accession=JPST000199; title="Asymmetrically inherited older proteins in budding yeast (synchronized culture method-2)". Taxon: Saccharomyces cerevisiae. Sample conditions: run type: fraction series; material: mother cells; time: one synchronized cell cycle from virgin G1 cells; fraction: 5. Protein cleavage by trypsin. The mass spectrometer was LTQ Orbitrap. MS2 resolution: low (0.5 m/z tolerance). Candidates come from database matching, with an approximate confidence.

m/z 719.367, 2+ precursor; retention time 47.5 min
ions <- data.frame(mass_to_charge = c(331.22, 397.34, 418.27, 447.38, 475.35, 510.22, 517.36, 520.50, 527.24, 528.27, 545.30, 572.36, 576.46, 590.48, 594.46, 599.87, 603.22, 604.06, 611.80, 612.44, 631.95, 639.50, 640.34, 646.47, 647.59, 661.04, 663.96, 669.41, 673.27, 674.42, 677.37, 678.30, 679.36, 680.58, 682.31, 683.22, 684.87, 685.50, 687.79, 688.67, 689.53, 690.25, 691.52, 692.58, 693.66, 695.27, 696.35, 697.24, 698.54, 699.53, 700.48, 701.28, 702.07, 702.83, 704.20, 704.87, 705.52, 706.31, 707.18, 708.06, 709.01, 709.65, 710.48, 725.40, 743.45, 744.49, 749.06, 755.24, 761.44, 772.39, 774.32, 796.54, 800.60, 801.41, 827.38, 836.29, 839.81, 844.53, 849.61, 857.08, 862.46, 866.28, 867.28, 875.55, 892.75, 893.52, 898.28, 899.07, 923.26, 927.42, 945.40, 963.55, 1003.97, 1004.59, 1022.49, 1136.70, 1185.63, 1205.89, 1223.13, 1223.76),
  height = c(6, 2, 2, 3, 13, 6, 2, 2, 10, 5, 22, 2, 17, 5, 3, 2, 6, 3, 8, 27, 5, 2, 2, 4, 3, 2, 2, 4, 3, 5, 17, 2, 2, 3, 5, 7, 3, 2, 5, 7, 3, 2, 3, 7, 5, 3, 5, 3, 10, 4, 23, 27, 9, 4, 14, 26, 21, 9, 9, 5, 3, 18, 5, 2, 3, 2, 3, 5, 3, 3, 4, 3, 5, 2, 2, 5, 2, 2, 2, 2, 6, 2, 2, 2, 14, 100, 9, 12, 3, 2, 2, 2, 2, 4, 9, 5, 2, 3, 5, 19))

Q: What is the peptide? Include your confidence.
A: TISNEPLTTGNER[+6.0201]
P(correct): 99%
Runners-up: nothing close

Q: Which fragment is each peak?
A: 517.36 -> a5+; 527.24 -> b5-H2O+; 545.30 -> b5+; 612.44 -> y11++; 796.54 -> y7+; 875.55 -> y8-H2O+; 893.52 -> y8+; 1004.59 -> y9-H2O+; 1022.49 -> y9+; 1136.70 -> y10+; 1223.76 -> y11+

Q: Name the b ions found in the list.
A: b5.

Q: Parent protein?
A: Small ribosomal subunit protein mS43 (MRP1, P10662), residues 125 to 137.